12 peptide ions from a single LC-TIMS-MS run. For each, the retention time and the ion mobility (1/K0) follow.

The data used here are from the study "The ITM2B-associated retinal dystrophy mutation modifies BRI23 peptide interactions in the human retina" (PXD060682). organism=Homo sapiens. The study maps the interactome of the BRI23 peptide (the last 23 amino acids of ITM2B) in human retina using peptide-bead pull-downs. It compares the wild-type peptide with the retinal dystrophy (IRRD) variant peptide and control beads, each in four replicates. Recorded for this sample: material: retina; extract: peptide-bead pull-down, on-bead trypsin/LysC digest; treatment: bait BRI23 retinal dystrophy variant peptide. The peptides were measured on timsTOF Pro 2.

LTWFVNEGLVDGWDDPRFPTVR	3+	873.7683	42.2	1.002
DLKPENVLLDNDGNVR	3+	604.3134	28.3	0.913
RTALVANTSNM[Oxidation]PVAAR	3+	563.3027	11.6	0.859
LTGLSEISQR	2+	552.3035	20.1	0.898
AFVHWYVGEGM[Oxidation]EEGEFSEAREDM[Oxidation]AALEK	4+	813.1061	37.6	1.033
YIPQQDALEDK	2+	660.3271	16.1	0.958
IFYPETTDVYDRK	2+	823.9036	22.7	1.107
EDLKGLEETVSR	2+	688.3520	22.6	1.015
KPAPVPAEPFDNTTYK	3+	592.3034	20.2	0.851
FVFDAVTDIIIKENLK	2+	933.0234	42.3	1.210
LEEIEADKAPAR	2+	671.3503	11.3	0.969
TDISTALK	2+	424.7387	14.7	0.771